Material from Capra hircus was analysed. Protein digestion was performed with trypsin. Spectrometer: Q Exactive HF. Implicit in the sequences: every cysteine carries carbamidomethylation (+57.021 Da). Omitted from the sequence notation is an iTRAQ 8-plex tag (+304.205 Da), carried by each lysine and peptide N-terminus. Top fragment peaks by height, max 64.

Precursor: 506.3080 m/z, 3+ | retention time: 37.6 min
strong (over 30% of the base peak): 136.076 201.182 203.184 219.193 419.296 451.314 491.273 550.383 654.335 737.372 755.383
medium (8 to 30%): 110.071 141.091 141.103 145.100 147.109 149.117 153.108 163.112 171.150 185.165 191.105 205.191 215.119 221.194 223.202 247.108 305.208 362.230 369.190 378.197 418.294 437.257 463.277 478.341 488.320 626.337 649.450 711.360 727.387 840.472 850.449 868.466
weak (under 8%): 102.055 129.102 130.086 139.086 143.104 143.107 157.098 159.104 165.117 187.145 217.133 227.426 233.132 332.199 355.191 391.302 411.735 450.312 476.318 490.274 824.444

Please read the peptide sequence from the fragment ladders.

Precursor neutral mass is 1515.902 Da (m/z 506.3080, charge state 3+).

Reading the y ions from the C-terminus, with water plus a proton (19.018) as the start:
y1 451.314: +432.296 = K(+304.21)
y2 550.383: +99.069 = V
y3 649.450: +99.067 = V
Delta (MH+ - last y): 867.46 = residues left unassigned

b series from the N-terminal end, starting value H+ (1.007):
b1 362.230: +361.223 = G with the terminal +304.21
b2 491.273: +129.043 = E
b3 654.335: +163.062 = Y
b4 755.383: +101.048 = T
b5 868.466: +113.083 = L/I
End of the b ladder to MH+ - H2O: 630.43 = residues left unassigned

The matched peptide is GEYTLVVK, calculated mass 1515.912 Da. The masses do not tell L from I, so that choice is not read from the ladders.

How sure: very high
Fragment annotation: 102.055 imm(E); 136.076 imm(Y); 305.208 whole tag; 362.230 b1; 378.197 internal-YTL; 451.314 y1; 463.277 a2; 491.273 b2; 550.383 y2; 626.337 a3; 649.450 y3; 654.335 b3; 727.387 a4; 737.372 b4-H2O; 755.383 b4; 840.472 a5; 850.449 b5-H2O; 868.466 b5